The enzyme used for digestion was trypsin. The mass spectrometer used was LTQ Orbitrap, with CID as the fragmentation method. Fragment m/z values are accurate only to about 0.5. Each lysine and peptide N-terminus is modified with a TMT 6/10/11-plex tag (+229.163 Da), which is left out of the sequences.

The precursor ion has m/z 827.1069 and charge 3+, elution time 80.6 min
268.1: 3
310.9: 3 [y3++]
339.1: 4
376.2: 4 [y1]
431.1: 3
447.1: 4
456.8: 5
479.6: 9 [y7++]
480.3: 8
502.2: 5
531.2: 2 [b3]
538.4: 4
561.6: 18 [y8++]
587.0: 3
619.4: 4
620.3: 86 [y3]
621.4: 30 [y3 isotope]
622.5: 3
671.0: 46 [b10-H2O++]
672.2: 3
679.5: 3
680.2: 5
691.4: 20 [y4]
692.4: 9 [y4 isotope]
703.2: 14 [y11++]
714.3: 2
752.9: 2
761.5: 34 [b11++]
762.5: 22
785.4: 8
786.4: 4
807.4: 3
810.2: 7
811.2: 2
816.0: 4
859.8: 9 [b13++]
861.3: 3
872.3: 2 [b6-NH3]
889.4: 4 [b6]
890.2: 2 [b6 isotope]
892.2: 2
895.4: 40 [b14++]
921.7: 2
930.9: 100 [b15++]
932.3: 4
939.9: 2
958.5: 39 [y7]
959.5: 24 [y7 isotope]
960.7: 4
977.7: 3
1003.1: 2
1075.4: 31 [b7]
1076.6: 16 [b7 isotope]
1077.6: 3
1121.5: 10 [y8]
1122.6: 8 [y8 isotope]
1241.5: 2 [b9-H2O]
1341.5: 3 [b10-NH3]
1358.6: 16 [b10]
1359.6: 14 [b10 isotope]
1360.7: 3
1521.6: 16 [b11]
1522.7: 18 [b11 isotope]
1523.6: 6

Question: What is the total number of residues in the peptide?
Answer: 18 residues long.

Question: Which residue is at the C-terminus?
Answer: Lysine, written K.

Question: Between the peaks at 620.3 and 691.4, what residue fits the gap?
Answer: The two peaks differ by 71.1; this matches alanine (A), residue mass 71.0.

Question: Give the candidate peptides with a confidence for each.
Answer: MAVDQDWPSVYPVAAPFK
Match probability: 99%
Close rivals: none found

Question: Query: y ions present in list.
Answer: y1, y3, y4, y7, y8 and y11.

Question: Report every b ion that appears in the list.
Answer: b3, b6, b7, b10, b11, b13, b14 and b15.

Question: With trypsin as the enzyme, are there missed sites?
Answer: None were missed.